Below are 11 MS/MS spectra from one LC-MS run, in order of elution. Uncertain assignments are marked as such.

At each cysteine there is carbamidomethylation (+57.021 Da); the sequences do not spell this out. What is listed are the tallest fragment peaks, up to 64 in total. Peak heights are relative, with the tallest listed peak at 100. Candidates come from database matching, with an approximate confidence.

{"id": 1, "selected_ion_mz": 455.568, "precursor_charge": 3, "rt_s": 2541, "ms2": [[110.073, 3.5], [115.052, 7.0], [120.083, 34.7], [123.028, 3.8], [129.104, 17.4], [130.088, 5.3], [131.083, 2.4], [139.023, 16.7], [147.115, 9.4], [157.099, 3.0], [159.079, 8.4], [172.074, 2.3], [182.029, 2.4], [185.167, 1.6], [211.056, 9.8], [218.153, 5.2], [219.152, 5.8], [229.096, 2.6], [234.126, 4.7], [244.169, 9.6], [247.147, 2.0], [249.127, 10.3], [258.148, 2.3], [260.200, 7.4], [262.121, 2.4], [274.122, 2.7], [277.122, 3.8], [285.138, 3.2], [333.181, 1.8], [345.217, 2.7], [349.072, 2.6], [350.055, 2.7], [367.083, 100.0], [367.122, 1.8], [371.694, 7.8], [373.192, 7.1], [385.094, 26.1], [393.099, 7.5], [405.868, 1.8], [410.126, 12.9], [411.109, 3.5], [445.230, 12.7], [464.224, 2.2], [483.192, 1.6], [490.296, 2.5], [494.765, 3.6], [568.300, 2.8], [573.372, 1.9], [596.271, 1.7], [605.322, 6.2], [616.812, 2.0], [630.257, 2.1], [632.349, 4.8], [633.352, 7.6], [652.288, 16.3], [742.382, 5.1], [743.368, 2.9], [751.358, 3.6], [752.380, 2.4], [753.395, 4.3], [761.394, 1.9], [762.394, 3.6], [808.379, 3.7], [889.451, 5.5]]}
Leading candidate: GGNFVFHDTELK picked at isotope +1 (secure)
Explained intensity: 29%
Bond coverage: 9 of 11
Ions assigned:
m/z 110.07: imm. H
m/z 115.05: b2
m/z 120.08: imm. F
m/z 129.10: y1-H2O
m/z 130.09: y1-NH3
m/z 147.12: y1
m/z 229.10: b3
m/z 260.20: y2
m/z 371.69: y6²⁺
m/z 445.23: y7²⁺
m/z 483.19: int HDTE
m/z 490.30: y4
m/z 494.77: y8²⁺
m/z 568.30: y9²⁺
m/z 605.32: y5
m/z 616.81: y10-NH3²⁺
m/z 742.38: y6
m/z 889.45: y7

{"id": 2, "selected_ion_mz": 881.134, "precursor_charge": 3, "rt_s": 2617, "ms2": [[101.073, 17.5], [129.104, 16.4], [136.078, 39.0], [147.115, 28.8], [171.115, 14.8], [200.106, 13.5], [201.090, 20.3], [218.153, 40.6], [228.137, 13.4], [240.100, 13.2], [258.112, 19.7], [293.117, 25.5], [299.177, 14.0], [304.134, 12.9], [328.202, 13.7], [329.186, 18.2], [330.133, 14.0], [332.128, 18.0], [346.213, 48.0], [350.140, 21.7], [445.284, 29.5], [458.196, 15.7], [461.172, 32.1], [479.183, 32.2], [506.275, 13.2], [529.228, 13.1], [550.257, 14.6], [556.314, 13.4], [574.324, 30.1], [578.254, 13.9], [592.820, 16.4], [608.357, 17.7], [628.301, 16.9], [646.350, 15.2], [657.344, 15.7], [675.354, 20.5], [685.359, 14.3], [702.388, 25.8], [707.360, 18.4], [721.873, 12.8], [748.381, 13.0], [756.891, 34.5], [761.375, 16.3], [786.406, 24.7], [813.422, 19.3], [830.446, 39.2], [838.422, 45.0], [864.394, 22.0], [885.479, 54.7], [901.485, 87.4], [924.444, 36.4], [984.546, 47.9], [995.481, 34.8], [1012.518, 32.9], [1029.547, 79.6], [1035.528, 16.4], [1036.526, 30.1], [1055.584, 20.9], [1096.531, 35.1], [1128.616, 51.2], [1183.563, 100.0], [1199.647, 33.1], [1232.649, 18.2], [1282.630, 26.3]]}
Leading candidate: LSEKEQAVVAEEQAVQAQQEVQAK picked at isotope +1 (secure)
Explained intensity: 59%
Bond coverage: 17 of 23
Ions assigned:
m/z 101.07: imm. Q
m/z 129.10: y1-H2O
m/z 147.12: y1
m/z 171.12: int AV
m/z 200.11: int QA
m/z 201.09: int AE
m/z 218.15: y2
m/z 228.14: int VQ
m/z 240.10: int EQ-H2O
m/z 258.11: int EQ
m/z 299.18: int QAV
m/z 328.20: y3-H2O
m/z 329.19: y3-NH3
m/z 330.13: int AEE
m/z 346.21: y3
m/z 445.28: y4
m/z 458.20: int AEEQ
m/z 506.28: y9-H2O²⁺
m/z 556.31: y5-H2O
m/z 574.32: y5
m/z 592.82: b11²⁺
m/z 657.34: b12²⁺
m/z 685.36: y6-NH3
m/z 702.39: y6
m/z 748.38: b14-NH3²⁺
m/z 756.89: b14²⁺
m/z 786.41: b7
m/z 813.42: y7-NH3
m/z 830.45: y7
m/z 885.48: b8
m/z 901.49: y8
m/z 984.55: b9
m/z 1012.52: y9-NH3
m/z 1029.55: y9
m/z 1055.58: b10
m/z 1128.62: y10
m/z 1199.65: y11

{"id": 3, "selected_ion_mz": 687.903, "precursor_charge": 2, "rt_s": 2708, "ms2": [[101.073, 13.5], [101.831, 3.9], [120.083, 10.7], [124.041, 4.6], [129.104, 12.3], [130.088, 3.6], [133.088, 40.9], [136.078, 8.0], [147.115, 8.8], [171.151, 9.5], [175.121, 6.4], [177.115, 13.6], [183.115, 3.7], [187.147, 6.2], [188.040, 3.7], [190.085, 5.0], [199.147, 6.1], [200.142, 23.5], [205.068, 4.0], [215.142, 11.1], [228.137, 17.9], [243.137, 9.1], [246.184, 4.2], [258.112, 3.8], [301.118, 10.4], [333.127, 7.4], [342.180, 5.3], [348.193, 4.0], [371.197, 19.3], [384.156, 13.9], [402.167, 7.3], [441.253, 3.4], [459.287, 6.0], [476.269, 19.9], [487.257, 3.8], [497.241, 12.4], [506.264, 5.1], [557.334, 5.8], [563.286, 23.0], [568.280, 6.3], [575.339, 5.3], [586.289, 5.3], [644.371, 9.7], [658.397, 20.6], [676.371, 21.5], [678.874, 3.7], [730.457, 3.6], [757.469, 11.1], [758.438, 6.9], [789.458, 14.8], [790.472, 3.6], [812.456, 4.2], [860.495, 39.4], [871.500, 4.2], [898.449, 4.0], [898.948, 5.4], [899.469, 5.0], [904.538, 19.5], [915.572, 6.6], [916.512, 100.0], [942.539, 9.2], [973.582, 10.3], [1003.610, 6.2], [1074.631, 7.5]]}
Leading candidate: IEQVFVGGQAVVK picked at isotope +1 (secure)
Explained intensity: 21%
Bond coverage: 7 of 12
Ions assigned:
m/z 101.07: imm. Q
m/z 120.08: imm. F
m/z 129.10: y1-H2O
m/z 130.09: y1-NH3
m/z 147.12: y1
m/z 215.14: a2
m/z 243.14: b2
m/z 246.18: y2
m/z 371.20: b3
m/z 658.40: y7
m/z 757.47: y8
m/z 904.54: y9
m/z 1003.61: y10

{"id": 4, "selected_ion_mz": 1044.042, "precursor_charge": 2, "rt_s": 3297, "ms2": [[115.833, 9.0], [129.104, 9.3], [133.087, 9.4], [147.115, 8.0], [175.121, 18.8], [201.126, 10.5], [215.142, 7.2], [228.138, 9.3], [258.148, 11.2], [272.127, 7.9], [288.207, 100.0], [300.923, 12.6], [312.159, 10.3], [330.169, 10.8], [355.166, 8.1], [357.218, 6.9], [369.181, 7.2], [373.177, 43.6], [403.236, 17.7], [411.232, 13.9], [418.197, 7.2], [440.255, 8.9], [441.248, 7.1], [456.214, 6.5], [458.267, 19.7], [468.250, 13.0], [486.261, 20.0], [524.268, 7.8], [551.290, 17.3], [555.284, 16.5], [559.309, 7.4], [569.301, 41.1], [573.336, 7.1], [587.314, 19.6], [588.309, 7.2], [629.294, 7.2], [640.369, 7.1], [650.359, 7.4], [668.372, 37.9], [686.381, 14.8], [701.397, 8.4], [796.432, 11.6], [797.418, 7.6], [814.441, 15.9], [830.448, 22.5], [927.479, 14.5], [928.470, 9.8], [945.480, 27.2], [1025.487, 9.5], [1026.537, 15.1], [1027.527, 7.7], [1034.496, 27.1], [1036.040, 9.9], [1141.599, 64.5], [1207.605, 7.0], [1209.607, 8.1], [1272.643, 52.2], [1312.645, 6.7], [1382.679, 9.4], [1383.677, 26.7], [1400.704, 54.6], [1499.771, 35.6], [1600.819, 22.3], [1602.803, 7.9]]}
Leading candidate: TGVDLTVQMVPDEQAVDIR picked at isotope +1 (secure)
Explained intensity: 75%
Bond coverage: 13 of 18
Ions assigned:
m/z 175.12: y1
m/z 201.13: int TV
m/z 215.14: int LT
m/z 228.14: int VQ
m/z 258.15: b3
m/z 272.13: int GVD
m/z 288.21: y2
m/z 312.16: int VPD
m/z 330.17: int DLT
m/z 355.17: b4-H2O
m/z 373.18: b4
m/z 403.24: y3
m/z 458.27: a5
m/z 468.25: b5-H2O
m/z 486.26: b5
m/z 569.30: b6-H2O
m/z 587.31: b6
m/z 668.37: b7-H2O
m/z 686.38: b7
m/z 701.40: y6
m/z 796.43: b8-H2O
m/z 797.42: b8-NH3
m/z 814.44: b8
m/z 830.45: y7
m/z 927.48: b9-H2O
m/z 945.48: b9
m/z 1026.54: b10-H2O
m/z 1027.53: b10-NH3
m/z 1141.60: b11
m/z 1272.64: y11
m/z 1382.68: y12-H2O
m/z 1383.68: y12-NH3
m/z 1400.70: y12
m/z 1499.77: y13
m/z 1600.82: y14

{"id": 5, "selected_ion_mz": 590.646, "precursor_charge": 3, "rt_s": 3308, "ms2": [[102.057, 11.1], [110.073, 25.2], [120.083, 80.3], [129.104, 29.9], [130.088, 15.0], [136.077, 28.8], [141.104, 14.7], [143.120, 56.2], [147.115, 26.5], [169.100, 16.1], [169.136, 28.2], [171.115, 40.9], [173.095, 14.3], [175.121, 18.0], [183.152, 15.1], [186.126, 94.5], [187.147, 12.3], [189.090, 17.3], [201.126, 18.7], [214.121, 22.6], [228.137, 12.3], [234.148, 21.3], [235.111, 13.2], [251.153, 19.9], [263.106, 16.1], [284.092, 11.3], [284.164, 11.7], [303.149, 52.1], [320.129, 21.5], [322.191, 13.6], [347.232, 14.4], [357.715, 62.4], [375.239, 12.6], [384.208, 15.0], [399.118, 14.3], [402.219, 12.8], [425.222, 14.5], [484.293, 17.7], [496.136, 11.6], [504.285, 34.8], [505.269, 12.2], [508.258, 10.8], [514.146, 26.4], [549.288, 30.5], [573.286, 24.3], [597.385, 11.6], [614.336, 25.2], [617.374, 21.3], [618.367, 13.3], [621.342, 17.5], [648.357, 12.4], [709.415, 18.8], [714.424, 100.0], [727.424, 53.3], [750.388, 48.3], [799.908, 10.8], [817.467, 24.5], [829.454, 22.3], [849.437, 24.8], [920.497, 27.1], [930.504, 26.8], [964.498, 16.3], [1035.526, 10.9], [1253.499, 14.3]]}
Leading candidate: VATGFESLM[+15.9949]GYLHLSK picked at isotope +1 (probable)
Explained intensity: 27%
Bond coverage: 8 of 15
Ions assigned:
m/z 102.06: imm. E
m/z 110.07: imm. H
m/z 120.08: imm. F
m/z 129.10: y1-H2O
m/z 130.09: y1-NH3
m/z 136.08: imm. Y
m/z 143.12: a2
m/z 147.12: y1
m/z 171.12: b2
m/z 234.15: y2
m/z 347.23: y3
m/z 484.29: y4
m/z 597.39: y5
m/z 799.91: y14²⁺
m/z 817.47: y7
m/z 964.50: y8

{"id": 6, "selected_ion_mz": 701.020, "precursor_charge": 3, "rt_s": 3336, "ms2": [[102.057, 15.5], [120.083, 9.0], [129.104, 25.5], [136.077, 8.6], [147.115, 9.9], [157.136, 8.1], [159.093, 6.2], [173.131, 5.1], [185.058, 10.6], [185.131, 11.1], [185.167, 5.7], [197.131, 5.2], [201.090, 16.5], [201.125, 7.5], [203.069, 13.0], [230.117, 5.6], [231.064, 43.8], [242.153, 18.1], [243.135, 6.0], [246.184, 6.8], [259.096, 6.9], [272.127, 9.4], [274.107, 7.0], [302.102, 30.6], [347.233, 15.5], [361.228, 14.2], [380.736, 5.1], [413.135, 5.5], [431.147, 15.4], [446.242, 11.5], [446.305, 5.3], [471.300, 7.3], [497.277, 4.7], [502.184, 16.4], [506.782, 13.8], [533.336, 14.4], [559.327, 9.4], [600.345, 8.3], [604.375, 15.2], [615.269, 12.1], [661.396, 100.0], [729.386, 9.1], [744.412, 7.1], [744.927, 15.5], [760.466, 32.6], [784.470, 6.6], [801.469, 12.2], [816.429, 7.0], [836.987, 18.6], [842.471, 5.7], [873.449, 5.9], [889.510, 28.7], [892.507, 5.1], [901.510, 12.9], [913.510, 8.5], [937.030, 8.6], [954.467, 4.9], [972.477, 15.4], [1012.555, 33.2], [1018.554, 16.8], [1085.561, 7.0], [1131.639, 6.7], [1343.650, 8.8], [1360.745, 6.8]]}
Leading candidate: IGWDSDHVFAVENALAAER picked at isotope +1 (uncertain)
Ions assigned:
m/z 120.08: imm. F
m/z 159.09: imm. W
m/z 446.24: y4
m/z 559.33: y5
m/z 744.41: y7
m/z 873.45: y8
m/z 954.47: b18-H2O²⁺

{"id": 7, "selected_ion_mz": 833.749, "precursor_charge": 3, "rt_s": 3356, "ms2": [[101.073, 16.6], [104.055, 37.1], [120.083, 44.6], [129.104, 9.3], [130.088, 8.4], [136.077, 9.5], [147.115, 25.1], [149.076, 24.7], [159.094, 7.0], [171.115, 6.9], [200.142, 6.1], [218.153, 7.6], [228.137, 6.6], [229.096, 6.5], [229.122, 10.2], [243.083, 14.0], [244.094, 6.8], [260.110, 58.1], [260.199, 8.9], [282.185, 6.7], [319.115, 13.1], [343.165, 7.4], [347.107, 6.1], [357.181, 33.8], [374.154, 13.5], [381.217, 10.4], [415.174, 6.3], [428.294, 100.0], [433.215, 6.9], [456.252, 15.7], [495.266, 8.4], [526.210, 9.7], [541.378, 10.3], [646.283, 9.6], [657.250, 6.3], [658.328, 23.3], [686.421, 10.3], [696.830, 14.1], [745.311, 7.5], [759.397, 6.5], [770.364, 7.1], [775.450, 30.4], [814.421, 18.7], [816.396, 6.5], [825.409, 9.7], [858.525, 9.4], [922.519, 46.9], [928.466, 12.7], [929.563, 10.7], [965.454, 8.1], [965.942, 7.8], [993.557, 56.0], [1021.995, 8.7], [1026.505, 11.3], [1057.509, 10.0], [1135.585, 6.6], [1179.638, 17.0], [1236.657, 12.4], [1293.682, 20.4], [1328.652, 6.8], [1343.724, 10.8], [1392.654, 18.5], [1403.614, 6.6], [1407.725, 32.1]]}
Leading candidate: LDQVITGMTFPVSM[+15.9949]SWGNHSFK picked at isotope +1 (favoured); or LDQVITGMTFPVSMSW[+15.9949]GNHSFK picked at isotope +1 (outside chance)
The peaks do not settle the modification site.
Ions assigned (first sequence):
m/z 101.07: imm. Q
m/z 104.06: imm. M
m/z 120.08: imm. F
m/z 129.10: y1-H2O
m/z 130.09: y1-NH3
m/z 147.12: y1
m/z 159.09: imm. W
m/z 229.12: b2
m/z 343.17: int DQV
m/z 357.18: b3
m/z 381.22: y3
m/z 456.25: b4
m/z 696.83: y12²⁺
m/z 770.36: y13²⁺
m/z 965.45: y17²⁺
m/z 1022.00: y18²⁺
m/z 1328.65: y12-CH4SO
m/z 1392.65: y12

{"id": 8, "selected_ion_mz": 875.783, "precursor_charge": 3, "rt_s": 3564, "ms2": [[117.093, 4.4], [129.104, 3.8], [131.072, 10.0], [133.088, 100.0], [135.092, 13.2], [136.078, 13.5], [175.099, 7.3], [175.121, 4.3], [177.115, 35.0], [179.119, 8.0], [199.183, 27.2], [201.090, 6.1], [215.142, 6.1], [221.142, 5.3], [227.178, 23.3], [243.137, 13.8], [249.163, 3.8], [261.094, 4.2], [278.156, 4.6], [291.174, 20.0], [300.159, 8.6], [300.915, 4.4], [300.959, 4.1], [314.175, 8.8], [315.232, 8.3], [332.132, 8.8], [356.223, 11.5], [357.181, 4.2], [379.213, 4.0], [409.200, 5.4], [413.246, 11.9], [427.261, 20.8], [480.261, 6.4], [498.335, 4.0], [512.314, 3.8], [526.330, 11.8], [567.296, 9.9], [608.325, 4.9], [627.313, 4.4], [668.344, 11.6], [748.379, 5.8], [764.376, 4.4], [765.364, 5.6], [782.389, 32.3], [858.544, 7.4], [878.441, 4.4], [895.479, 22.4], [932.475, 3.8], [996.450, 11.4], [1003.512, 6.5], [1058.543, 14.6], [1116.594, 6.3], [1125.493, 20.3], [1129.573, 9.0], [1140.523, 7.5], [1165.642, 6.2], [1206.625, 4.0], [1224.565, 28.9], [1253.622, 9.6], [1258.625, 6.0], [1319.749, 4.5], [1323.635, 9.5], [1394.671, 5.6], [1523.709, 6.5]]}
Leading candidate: LENYFTKDEILEAYLNTSTFGR picked at isotope +1 (secure)
Explained intensity: 32%
Bond coverage: 13 of 21
Ions assigned:
m/z 136.08: imm. Y
m/z 175.12: y1
m/z 215.14: a2
m/z 243.14: b2
m/z 314.18: int LEA
m/z 356.22: int EIL
m/z 357.18: b3
m/z 379.21: y3
m/z 427.26: int ILEA
m/z 480.26: y4
m/z 567.30: y5
m/z 627.31: b10²⁺
m/z 668.34: y6
m/z 748.38: b12²⁺
m/z 764.38: y7-H2O
m/z 765.36: y7-NH3
m/z 782.39: y7
m/z 895.48: y8
m/z 1058.54: y9
m/z 1129.57: y10
m/z 1253.62: b10
m/z 1258.63: y11

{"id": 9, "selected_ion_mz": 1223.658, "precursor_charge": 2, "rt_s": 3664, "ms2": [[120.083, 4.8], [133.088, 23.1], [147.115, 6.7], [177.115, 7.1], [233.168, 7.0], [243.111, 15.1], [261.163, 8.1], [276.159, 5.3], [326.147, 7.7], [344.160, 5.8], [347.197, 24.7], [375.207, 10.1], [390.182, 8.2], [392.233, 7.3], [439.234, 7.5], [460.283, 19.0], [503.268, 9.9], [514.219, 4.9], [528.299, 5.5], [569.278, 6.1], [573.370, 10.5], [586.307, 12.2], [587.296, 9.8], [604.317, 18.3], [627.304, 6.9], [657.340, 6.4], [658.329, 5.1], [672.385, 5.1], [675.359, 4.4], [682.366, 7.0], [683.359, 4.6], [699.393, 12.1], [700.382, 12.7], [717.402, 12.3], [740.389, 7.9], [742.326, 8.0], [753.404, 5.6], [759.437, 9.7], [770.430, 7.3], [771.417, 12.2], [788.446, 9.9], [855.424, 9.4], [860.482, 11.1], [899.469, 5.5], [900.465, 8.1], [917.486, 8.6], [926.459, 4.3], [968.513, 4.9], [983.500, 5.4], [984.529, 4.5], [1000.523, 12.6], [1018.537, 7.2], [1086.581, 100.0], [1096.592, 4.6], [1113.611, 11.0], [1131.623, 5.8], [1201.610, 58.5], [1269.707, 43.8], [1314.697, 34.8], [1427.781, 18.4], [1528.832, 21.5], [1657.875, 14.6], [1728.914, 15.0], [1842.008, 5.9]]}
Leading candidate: LFNQTLAETLIDPETGEIIAEK picked at isotope +1 (secure)
Explained intensity: 76%
Bond coverage: 18 of 21
Ions assigned:
m/z 120.08: imm. F
m/z 147.12: y1
m/z 233.17: a2
m/z 243.11: int NQ
m/z 261.16: b2
m/z 276.16: y2
m/z 326.15: int NQT-H2O
m/z 344.16: int NQT
m/z 347.20: y3
m/z 375.21: b3
m/z 390.18: int FNQ
m/z 460.28: y4
m/z 503.27: b4
m/z 514.22: int PETGE
m/z 573.37: y5
m/z 586.31: b5-H2O
m/z 587.30: b5-NH3
m/z 604.32: b5
m/z 627.30: int PETGEI
m/z 699.39: b6-H2O
m/z 700.38: b6-NH3
m/z 717.40: b6
m/z 759.44: y7
m/z 770.43: b7-H2O
m/z 771.42: b7-NH3
m/z 788.45: b7
m/z 860.48: y8
m/z 899.47: b8-H2O
m/z 900.47: b8-NH3
m/z 917.49: b8
m/z 1000.52: b9-H2O
m/z 1018.54: b9
m/z 1086.58: y10
m/z 1113.61: b10-H2O
m/z 1131.62: b10
m/z 1201.61: y11
m/z 1314.70: y12
m/z 1427.78: y13
m/z 1528.83: y14
m/z 1657.88: y15
m/z 1728.91: y16
m/z 1842.01: y17

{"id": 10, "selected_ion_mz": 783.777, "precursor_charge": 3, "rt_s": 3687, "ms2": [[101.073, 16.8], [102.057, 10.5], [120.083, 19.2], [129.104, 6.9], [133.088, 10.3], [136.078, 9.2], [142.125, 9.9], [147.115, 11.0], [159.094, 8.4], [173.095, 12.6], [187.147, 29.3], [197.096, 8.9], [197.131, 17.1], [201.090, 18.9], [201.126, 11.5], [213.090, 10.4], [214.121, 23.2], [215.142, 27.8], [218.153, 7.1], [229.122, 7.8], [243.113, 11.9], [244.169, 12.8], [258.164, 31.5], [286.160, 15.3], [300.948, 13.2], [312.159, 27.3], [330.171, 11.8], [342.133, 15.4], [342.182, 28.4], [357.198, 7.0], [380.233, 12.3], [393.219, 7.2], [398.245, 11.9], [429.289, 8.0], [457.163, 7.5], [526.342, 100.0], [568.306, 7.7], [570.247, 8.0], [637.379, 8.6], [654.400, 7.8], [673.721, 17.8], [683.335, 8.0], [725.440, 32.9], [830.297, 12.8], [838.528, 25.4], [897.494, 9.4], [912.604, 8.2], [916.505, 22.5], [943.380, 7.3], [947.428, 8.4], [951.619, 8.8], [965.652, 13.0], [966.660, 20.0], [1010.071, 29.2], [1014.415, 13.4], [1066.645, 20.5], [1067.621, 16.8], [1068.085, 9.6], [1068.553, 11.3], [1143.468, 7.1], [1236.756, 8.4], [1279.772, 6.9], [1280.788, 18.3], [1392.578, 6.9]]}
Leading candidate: LTDPEDLLNTGIDIIAQPPGKK picked at isotope +1 (probable)
Explained intensity: 48%
Bond coverage: 11 of 21
Ions assigned:
m/z 101.07: imm. Q
m/z 102.06: imm. E
m/z 129.10: y1-H2O
m/z 147.12: y1
m/z 187.15: a2
m/z 197.13: b2-H2O
m/z 215.14: b2
m/z 312.16: b3-H2O
m/z 330.17: b3
m/z 342.13: int DPE
m/z 380.23: int PPGK
m/z 429.29: y4
m/z 457.16: int DPED
m/z 526.34: y5
m/z 568.31: int PEDLL
m/z 637.38: y6-NH3
m/z 654.40: y6
m/z 673.72: y19³⁺
m/z 725.44: y7
m/z 838.53: y8
m/z 951.62: y9
m/z 1010.07: y19²⁺
m/z 1066.65: y10
m/z 1236.76: y12

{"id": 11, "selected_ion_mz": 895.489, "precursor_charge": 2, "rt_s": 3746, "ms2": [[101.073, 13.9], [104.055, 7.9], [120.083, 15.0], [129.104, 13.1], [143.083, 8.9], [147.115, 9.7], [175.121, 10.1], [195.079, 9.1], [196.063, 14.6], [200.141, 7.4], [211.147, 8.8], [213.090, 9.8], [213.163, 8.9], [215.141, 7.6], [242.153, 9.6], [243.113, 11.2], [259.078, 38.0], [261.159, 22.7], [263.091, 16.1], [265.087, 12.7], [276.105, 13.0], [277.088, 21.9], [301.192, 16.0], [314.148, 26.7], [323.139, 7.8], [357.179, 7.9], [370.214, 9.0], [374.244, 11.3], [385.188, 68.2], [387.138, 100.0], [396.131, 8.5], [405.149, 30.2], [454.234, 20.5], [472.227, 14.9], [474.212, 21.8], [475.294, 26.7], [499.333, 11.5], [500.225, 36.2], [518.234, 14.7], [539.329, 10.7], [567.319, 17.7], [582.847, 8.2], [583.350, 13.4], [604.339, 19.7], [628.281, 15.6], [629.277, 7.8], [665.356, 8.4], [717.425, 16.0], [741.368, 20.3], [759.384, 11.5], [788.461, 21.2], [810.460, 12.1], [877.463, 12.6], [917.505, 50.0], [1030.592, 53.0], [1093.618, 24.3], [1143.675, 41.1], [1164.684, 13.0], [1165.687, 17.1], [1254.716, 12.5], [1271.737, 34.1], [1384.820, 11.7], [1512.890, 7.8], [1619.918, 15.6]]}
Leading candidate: EM[+15.9949]QLQLIEALETLNK picked at isotope +1 (secure)
Explained intensity: 61%
Bond coverage: 13 of 14
Ions assigned:
m/z 101.07: imm. Q
m/z 104.06: imm. M
m/z 129.10: y1-H2O
m/z 147.12: y1
m/z 213.09: b2-CH4SO
m/z 215.14: int TL
m/z 242.15: int QL
m/z 259.08: b2-H2O
m/z 261.16: y2
m/z 276.11: int M[+15.9949]Q
m/z 277.09: b2
m/z 370.21: int QLQ
m/z 374.24: y3
m/z 387.14: b3-H2O
m/z 405.15: b3
m/z 454.23: b4-CH4SO
m/z 475.29: y4
m/z 500.23: b4-H2O
m/z 518.23: b4
m/z 604.34: y5
m/z 628.28: b5-H2O
m/z 717.43: y6
m/z 741.37: b6-H2O
m/z 759.38: b6
m/z 788.46: y7
m/z 917.51: y8
m/z 1030.59: y9
m/z 1143.68: y10
m/z 1254.72: y11-NH3
m/z 1271.74: y11
m/z 1384.82: y12
m/z 1512.89: y13

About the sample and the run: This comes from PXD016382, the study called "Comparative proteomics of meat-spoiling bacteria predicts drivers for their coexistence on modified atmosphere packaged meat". The sample: material: bacterial cells; medium: meat simulation medium; time: exponential growth phase. Digestion enzyme: trypsin. MS/MS on Q Exactive HF-X, fragmentation by HCD.